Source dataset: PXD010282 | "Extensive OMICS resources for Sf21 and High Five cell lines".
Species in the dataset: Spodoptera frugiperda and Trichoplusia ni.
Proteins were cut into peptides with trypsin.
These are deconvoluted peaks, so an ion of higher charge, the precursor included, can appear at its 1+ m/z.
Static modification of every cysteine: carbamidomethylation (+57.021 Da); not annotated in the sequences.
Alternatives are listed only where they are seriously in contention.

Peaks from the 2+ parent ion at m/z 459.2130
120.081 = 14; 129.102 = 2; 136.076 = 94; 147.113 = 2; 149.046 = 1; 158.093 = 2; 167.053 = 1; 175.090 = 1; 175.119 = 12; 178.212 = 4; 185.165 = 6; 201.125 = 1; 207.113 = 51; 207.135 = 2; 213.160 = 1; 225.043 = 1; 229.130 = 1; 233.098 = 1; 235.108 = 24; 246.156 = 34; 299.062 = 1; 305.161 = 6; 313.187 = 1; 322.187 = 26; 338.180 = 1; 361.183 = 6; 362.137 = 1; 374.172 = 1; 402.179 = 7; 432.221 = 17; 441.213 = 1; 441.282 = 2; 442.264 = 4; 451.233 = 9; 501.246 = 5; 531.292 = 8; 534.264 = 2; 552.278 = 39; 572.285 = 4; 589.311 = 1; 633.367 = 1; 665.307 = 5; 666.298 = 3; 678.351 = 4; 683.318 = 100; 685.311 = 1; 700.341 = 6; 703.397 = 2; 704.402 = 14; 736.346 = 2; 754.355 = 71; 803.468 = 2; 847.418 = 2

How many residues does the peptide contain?
Number of residues: 7.

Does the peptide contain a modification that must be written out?
No, none to report.

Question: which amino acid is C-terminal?
Arginine, i.e. R.

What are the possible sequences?
YAMTEFR
Reliability: 0.99

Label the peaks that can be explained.
120.081 = Imm-F | 136.076 = Imm-Y | 158.093 = y1-17 | 175.119 = y1 | 207.113 = a2 | 233.098 = internal MT | 235.108 = b2 | 305.161 = y2-17 | 322.187 = y2 | 362.137 = internal MTE | 451.233 = y3 | 534.264 = y4-18 | 552.278 = y4 | 665.307 = y5-18 | 666.298 = y5-17 | 683.318 = y5 | 736.346 = y6-18 | 754.355 = y6

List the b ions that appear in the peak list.
b2.

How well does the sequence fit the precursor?
Calc. m/z 459.2129, error +0.2 ppm.